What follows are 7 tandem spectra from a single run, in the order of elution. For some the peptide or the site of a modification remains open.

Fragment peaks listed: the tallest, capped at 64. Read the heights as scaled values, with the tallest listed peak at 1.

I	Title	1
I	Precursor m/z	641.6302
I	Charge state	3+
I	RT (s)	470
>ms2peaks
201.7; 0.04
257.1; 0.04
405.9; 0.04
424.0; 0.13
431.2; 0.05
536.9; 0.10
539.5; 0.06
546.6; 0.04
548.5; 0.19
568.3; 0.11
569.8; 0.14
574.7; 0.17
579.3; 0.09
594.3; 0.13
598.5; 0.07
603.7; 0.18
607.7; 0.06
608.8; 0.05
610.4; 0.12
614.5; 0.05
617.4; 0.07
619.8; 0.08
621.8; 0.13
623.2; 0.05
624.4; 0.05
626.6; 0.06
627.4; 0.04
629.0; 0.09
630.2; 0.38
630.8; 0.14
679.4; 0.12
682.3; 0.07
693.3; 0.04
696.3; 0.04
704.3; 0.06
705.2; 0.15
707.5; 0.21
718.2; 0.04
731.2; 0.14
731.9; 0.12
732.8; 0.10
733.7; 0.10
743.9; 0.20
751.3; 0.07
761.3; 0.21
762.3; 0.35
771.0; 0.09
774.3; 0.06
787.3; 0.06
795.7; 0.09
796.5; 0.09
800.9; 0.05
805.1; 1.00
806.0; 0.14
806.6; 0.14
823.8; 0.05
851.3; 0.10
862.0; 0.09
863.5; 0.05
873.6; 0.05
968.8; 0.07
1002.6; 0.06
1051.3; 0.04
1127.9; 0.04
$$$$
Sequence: unknown

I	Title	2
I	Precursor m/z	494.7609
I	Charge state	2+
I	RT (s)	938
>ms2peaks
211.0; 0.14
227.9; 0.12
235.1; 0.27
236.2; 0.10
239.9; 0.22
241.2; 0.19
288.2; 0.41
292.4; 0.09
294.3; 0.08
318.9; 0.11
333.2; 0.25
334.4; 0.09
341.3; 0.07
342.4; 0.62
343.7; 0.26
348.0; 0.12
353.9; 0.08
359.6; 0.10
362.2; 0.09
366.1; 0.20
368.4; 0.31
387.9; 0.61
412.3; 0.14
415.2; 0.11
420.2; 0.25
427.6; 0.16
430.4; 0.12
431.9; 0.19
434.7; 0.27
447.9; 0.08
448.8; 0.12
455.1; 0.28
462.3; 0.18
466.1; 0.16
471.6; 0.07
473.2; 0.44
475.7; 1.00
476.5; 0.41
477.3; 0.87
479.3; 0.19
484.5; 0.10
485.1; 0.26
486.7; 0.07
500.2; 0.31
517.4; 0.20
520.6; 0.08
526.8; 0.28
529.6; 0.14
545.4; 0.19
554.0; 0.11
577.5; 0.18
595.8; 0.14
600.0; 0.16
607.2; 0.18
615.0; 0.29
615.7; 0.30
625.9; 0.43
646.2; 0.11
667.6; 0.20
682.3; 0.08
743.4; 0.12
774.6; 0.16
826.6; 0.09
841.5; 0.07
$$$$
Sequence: unassigned

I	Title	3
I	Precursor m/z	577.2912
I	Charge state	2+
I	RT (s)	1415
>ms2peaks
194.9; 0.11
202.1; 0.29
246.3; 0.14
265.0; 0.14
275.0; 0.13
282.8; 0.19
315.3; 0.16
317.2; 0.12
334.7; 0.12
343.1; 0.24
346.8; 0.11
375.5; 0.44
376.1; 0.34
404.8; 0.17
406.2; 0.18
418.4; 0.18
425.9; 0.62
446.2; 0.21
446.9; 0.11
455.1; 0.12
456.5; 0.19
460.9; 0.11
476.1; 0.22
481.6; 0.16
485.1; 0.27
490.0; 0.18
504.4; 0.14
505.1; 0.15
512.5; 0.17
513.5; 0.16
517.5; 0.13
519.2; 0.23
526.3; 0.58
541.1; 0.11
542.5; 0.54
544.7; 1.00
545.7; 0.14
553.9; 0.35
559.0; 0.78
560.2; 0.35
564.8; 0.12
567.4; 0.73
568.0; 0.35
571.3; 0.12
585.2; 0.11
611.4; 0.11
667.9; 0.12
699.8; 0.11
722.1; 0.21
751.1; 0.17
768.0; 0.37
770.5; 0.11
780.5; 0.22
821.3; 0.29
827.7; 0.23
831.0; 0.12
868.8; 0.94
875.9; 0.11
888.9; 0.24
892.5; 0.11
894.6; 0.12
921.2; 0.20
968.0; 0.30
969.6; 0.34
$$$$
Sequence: unassigned

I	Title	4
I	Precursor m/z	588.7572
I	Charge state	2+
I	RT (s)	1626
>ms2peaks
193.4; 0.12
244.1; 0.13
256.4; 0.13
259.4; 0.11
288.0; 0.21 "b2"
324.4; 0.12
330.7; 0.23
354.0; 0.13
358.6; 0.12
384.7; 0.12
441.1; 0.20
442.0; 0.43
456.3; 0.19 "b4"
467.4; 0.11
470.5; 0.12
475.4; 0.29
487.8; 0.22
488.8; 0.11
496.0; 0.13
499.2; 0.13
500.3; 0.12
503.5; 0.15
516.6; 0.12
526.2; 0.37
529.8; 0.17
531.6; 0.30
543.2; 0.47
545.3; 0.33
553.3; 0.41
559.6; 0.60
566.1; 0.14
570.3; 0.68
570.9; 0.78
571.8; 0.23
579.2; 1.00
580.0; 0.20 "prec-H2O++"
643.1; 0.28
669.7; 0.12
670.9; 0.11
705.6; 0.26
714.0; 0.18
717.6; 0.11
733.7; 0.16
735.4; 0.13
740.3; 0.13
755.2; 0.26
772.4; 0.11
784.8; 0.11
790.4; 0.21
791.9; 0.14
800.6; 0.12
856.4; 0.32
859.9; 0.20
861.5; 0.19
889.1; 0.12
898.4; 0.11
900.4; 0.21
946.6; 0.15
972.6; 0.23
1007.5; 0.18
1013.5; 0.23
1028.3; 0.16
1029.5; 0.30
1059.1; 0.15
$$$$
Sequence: TWAPEEEESV 30%

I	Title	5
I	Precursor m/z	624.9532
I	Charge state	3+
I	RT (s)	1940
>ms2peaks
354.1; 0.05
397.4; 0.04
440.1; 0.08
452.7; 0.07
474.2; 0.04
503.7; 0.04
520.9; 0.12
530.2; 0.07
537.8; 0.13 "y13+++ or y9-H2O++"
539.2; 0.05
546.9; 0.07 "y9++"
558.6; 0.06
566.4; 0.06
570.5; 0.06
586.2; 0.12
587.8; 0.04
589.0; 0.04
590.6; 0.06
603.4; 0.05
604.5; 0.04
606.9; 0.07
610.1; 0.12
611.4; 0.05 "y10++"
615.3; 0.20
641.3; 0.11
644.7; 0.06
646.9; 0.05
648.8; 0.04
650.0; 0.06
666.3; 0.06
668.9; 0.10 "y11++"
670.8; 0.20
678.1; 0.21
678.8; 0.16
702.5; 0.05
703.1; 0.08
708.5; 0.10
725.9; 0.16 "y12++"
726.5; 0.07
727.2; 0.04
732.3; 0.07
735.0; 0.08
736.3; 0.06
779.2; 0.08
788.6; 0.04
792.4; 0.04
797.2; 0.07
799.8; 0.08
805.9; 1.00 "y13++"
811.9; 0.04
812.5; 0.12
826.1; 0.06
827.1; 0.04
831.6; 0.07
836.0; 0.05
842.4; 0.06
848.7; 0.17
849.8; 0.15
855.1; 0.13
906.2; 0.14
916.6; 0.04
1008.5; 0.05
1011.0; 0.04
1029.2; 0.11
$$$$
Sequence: YVC[Carbamidomethyl]NDEPLMEFGSRR 95%
Chemical formula: C79H121N23O26S2
Monoisotopic mass: 1871.8295 Da

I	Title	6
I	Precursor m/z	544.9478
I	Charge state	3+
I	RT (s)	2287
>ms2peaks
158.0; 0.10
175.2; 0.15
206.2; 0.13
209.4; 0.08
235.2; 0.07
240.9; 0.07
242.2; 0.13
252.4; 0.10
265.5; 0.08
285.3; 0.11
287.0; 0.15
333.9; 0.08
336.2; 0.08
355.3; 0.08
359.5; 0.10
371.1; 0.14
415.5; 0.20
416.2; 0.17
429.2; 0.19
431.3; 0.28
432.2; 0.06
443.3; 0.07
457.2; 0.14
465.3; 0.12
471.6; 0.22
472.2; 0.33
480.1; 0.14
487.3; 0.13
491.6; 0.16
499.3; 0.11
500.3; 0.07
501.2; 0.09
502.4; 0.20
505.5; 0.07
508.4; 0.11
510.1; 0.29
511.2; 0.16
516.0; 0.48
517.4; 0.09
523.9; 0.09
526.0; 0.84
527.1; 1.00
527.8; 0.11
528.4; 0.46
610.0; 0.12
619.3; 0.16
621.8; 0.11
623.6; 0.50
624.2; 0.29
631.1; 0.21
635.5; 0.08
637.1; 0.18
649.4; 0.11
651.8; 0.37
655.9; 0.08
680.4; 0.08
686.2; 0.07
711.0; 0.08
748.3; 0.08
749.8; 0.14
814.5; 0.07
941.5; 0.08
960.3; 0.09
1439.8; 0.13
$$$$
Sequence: none found

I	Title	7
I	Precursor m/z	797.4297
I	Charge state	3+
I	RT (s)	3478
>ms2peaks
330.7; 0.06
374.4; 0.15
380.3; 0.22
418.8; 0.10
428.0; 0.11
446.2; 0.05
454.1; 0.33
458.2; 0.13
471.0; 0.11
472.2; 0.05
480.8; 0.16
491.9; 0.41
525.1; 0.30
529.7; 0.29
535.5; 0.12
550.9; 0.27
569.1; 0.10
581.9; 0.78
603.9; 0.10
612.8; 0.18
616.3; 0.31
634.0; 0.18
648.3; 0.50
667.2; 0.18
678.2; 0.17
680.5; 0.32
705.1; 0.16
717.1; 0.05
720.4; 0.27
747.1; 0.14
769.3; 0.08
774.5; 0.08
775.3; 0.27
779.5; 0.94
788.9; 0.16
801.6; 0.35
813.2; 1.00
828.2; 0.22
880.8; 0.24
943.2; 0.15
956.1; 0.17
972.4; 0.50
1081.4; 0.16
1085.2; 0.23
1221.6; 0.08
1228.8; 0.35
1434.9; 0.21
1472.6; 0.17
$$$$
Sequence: not identified

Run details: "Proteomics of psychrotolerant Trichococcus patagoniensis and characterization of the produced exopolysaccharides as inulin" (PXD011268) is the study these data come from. Origin (species): Trichococcus patagoniensis. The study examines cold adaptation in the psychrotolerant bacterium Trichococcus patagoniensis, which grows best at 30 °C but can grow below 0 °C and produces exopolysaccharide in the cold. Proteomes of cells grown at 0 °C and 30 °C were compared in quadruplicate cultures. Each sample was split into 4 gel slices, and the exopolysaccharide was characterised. The sample: strain: DSM 18806T; material: cells; treatment: growth at 30 °C; extract: French press lysate, in-gel tryptic digest; fraction: gel slice b. Protein cleavage by trypsin. The mass spectrometer used was LTQ Orbitrap, with CID as the fragmentation method. Fragment tolerance: 0.5 m/z.